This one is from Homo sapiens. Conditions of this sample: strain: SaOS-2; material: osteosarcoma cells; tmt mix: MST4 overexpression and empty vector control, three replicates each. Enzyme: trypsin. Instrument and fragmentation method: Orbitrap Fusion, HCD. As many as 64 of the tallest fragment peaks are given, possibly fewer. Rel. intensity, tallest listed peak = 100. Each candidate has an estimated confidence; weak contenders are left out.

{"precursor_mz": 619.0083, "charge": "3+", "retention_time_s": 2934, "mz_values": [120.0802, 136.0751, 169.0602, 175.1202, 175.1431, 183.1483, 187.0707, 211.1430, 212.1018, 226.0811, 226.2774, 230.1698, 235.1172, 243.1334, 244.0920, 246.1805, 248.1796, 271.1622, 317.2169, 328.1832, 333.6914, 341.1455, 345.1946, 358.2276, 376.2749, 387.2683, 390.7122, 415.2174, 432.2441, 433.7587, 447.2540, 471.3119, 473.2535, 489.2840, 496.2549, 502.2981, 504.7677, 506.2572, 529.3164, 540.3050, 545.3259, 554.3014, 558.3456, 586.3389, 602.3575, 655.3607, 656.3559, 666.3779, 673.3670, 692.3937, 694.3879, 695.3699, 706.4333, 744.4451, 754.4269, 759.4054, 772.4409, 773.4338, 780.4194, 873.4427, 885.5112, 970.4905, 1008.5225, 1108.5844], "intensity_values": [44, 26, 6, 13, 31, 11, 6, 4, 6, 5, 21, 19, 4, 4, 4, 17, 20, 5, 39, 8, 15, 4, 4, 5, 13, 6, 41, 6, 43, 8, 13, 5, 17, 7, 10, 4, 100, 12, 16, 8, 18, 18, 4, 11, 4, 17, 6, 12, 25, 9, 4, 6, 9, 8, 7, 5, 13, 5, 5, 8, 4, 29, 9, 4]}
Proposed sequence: [TMT6plex]-DQISVLPNEQDLVR
Assignment confidence: 99%
Modified residues: a TMT 6/10/11-plex tag on the N-terminus
Formula: C77[13C]4H136N21[15N]O27
Intensity explained: 23%
From protein: C-Jun-amino-terminal kinase-interacting protein 4 (SPAG9, O60271)
Residues: 946-959
Neutral mass: 1854.003 Da
Assigned peaks: y1 175.1202, cleaved tag 230.1698, b1 345.1946, y3 387.2683, b2 473.2535, y4 502.2981, a3 558.3456, b3 586.3389, b4-H2O 655.3607, b4-NH3 656.3559, b4 673.3670, a5 744.4451, b5-H2O 754.4269, y6 759.4054, b5 772.4409, y7 873.4427, b6 885.5112, y8 970.4905